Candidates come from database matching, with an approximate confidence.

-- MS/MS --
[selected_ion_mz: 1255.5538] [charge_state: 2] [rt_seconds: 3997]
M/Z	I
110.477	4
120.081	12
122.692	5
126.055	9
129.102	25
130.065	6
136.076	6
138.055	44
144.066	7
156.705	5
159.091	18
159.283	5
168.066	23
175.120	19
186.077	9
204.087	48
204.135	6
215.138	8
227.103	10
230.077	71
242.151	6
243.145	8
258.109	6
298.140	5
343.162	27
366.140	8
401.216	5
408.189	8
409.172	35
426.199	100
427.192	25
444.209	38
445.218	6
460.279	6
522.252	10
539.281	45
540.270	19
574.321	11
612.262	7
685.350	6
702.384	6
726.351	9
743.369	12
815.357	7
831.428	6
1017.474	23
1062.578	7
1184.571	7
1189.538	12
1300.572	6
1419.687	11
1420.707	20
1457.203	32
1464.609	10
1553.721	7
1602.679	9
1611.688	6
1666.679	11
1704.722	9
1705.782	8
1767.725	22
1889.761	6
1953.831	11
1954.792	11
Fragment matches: 460.28: y4 | 574.32: y5 | 702.38: y6 | 831.43: y7 | 1017.47: y9 | 1189.54: y11 | 1464.61: y13 | 1666.68: y15 | 1767.73: y16 | 1953.83: y17 | 230.08: b2 | 343.16: b3 | 444.21: b4 | 743.37: b6 | 685.35: y6-17 | 1300.57: y12-17 | 1602.68: y15-64 | 426.20: b4-18 | 539.28: b5-18 | 540.27: b5-17 | 726.35: b6-17 | 215.14: internal LT | 243.15: internal NK | 258.11: internal EQ | 401.22: internal TLW | 159.09: Imm-W
Peptide: DNLTLWTSDM[Oxidation]QGDGEEQNKEAL (prob. 0.99)
Modifications: oxidation on M10
Formula: C103H160N28O43S
Bonds covered: 13 of 21
Source protein: 14-3-3 protein epsilon (YWHAE, P62258)
Protein's organism: Homo sapiens
Observed mass: 2509.093 Da

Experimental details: This sample is of Homo sapiens origin. Experimental condition: material: liver tissue; method: LC-MS/MS, Q Exactive HF. Ion dissociation was performed by HCD.